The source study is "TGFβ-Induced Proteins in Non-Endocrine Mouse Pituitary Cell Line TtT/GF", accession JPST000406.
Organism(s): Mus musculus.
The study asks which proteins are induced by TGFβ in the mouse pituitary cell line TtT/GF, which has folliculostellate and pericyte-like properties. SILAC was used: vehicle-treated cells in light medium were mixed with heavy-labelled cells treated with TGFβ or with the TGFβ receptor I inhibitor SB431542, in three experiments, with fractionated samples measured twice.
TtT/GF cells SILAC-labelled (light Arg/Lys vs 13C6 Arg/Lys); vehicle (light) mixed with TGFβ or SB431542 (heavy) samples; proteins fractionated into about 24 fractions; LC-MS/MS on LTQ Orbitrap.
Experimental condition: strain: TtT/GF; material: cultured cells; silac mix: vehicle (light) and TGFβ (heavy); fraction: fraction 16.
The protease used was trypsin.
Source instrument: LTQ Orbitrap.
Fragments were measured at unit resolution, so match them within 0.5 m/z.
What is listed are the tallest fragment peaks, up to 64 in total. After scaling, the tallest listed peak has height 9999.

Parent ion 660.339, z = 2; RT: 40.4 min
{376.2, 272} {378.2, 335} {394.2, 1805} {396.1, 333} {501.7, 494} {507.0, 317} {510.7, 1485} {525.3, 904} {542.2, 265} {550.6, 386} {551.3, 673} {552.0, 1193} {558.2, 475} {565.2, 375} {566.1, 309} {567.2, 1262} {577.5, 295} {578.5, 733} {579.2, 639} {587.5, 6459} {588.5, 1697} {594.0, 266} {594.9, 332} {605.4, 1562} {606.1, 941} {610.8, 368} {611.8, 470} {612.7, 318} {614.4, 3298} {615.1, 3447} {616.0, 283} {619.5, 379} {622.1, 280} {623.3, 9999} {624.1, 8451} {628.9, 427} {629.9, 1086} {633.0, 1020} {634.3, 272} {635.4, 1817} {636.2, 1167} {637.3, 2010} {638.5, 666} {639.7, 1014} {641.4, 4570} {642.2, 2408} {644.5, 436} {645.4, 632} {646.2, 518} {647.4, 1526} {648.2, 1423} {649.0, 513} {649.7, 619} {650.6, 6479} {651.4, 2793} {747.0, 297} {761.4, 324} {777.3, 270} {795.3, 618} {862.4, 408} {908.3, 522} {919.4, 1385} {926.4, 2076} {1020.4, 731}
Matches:
- GEITGTVHMPSGK[+6.0201]: secure, 99%
Modified residues: a heavy SILAC label on K13 | Intensity explained: 14% | Cleavages seen: 7 of 12 | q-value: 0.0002 | Organism: Mus musculus
Labelled peaks: y4-H2O at 376.2, y4 at 394.2, y10++ at 510.7, y5 at 525.3, y11++ at 567.2, y6-NH3 at 645.4, y7 at 761.4, b8-H2O at 777.3, b8 at 795.3, y8 at 862.4, b9-H2O at 908.3, y9 at 919.4, b9 at 926.4, y10 at 1020.4